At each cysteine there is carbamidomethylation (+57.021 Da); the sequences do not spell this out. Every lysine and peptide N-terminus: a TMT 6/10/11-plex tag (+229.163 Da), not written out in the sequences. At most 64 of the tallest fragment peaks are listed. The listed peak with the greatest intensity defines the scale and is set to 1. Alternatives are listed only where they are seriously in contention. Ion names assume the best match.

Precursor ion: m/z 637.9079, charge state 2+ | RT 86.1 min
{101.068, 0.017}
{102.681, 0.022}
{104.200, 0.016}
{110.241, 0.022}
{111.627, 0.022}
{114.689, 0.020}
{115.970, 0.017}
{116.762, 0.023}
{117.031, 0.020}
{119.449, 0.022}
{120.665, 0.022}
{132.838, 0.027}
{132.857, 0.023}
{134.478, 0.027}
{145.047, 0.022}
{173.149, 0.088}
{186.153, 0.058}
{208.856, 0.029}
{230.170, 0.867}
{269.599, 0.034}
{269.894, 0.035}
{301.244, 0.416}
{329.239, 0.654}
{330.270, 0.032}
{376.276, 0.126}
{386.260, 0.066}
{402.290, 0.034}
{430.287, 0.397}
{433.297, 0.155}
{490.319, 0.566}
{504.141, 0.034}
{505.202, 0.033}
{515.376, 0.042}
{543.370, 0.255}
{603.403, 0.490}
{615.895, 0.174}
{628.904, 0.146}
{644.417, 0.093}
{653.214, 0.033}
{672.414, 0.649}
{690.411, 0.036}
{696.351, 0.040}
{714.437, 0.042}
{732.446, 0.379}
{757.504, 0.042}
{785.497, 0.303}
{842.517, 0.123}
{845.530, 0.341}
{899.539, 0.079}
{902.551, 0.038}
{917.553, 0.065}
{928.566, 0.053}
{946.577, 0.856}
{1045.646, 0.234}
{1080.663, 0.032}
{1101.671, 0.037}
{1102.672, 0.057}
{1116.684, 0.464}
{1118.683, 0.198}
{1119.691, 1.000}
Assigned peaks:
230.170 intact tag
301.244 a1+
329.239 b1+
376.276 y1+
402.290 a2+
430.287 b2+
433.297 y2+
490.319 y3+
515.376 a3+
543.370 b3+
603.403 y4+
628.904 precursor-H2O++
644.417 a4+
672.414 b4+
714.437 y5-H2O+
732.446 y5+
757.504 a5+
785.497 b5+
842.517 b6+
845.530 y6+
899.539 b7+
928.566 y7-H2O+
946.577 y7+
ID: VTLELGGK
Assignment confidence: 0.99
Formula: C52[13C]8H105N11[15N]2O16; Bond coverage: 7 of 7; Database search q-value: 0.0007; Order not fixed by the main ion series: none

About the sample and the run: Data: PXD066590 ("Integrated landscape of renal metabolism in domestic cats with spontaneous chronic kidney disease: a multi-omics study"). Species sampled: Felis catus. Sample conditions: material: kidney medulla. Proteolytic enzyme: trypsin. Mass spectrometer: Orbitrap Fusion Lumos.